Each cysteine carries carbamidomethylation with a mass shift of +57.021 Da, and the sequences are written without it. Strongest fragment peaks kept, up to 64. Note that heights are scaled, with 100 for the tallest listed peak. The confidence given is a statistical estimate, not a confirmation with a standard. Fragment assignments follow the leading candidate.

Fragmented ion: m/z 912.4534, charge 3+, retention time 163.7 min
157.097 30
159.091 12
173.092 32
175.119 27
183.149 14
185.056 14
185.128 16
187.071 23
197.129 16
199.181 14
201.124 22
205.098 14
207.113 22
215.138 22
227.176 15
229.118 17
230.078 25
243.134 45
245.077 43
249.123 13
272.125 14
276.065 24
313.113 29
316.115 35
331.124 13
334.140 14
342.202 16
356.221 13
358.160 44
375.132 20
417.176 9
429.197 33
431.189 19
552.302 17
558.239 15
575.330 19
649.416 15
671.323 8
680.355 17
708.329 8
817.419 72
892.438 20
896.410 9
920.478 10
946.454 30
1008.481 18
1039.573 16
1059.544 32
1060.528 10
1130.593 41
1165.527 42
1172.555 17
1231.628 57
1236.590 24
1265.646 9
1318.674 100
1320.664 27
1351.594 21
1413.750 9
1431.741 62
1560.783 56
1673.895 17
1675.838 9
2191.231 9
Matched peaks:
* 552.302 = y4
* 680.355 = y5 +Q
* 817.419 = y6 +H
* 946.454 = y7 +E
* 1059.544 = y8 +L
* 1130.593 = y9 +A
* 1231.628 = y10 +T
* 1318.674 = y11 +S
* 1431.741 = y12 +L
* 1560.783 = y13 +E
* 1673.895 = y14 +I
* 157.097 = b2 +GV
* 272.125 = b3 +D
* 1413.750 = y12-H2O
* 313.113 = internal-DNT-H2O
* 316.115 = internal-ADE
* 331.124 = internal-DNT
* 334.140 = internal-FAD
* 358.160 = internal-DEL
* 429.197 = internal-ADEL
Match: GVDNTFADELIELSTALEHQEYIK [almost certain]
Mods: none; Elemental formula: C121H187N29O43; Theoretical neutral mass: 2734.3338 Da; Share of listed intensity explained: 47%; Precursor neutral mass: 2734.338 Da; Order not fixed by the main ion series: G1-V2, N4-L10, E21-K24

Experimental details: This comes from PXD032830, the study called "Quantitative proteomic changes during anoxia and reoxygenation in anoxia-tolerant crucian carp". The sample: organism: Carassius carassius. The digesting enzyme was trypsin. The mass spectrometer used for acquisition was Q Exactive.